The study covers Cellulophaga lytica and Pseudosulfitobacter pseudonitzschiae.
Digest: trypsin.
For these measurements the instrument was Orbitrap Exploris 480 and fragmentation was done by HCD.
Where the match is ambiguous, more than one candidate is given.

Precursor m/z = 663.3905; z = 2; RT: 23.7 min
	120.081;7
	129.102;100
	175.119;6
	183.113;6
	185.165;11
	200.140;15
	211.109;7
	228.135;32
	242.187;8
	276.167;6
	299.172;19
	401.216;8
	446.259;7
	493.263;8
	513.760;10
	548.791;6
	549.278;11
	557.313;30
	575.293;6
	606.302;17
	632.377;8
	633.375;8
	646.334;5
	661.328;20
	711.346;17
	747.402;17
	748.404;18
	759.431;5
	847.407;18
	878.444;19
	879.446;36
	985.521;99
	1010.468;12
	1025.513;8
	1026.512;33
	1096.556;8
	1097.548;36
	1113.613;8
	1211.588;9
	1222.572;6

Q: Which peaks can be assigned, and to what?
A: 446.259 is y4+, 575.293 is y5+, 646.334 is y6+, 759.431 is y7+, 985.521 is y9+, 493.263 is y9++, 1113.613 is y10+, 557.313 is y10++, 129.102 is y1-H2O+, 548.791 is y10-NH3++, 185.165 is a2+

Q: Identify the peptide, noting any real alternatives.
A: {"VLKPEIAELGEK": "high, 99%"}
Apparently also in the isolation window: INAFMDEVKTR/2 at m/z 662.34, with 175.119 is y1+, 228.135 is b2+, 276.167 is y2+, 299.172 is b3+, 747.402 is y6+, 878.444 is y7+, 1025.513 is y8+